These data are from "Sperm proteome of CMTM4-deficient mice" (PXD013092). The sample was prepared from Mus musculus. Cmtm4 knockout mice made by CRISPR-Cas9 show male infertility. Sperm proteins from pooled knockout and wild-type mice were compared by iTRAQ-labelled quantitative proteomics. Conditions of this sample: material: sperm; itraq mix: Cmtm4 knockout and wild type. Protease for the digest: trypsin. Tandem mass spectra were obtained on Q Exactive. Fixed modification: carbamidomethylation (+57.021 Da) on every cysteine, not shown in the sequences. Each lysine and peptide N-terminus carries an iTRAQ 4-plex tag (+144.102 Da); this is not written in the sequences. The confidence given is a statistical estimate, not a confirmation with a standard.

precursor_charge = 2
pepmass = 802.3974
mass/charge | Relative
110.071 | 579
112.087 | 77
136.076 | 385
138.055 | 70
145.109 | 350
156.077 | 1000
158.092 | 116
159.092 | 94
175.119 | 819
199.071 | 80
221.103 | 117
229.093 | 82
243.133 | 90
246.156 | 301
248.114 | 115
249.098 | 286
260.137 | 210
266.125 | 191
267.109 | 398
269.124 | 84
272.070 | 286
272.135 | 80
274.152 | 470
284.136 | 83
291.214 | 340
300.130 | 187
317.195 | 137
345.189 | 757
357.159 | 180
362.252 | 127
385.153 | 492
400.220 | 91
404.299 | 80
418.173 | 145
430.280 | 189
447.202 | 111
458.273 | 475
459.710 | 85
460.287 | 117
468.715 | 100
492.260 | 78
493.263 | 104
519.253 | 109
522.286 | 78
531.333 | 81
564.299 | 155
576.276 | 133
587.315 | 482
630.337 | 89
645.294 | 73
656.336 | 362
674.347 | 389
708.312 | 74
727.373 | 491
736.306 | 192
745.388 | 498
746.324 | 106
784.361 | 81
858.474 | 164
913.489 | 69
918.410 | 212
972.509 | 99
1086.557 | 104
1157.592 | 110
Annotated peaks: y_1 at 156.077; y_2 at 284.136; y_3 at 447.202; y_7 at 746.324; b_1 at 274.152; b_2 at 345.189; b_3 at 458.273; b_4 at 587.315; b_5 at 674.347; b_6 at 745.388; b_7 at 858.474; b_9 at 972.509; b_10 at 1086.557; b_11 at 1157.592; y_2-H2O at 266.125; y_2-NH3 at 267.109; b_5-H2O at 656.336; b_6-H2O at 727.373; a_1 at 246.156; a_2 at 317.195; a_3 at 430.280; internal-GGN at 229.093; internal-IE at 243.133; internal-GGNA at 300.130; imm. H at 110.071; imm. Y at 136.076; intact tag at 145.109
ID: EAIESAIGGNAYQH
Confidence: confident, 99%
Competing matches: nothing close
PTMs: only the fixed ones
Theoretical neutral mass: 1602.7760 Da
Precursor mass error: +2.7 ppm
Backbone bonds with an ion: 12 of 13
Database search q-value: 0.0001
Observed mass: 1602.780 Da
Specificity: one end was not made by the enzyme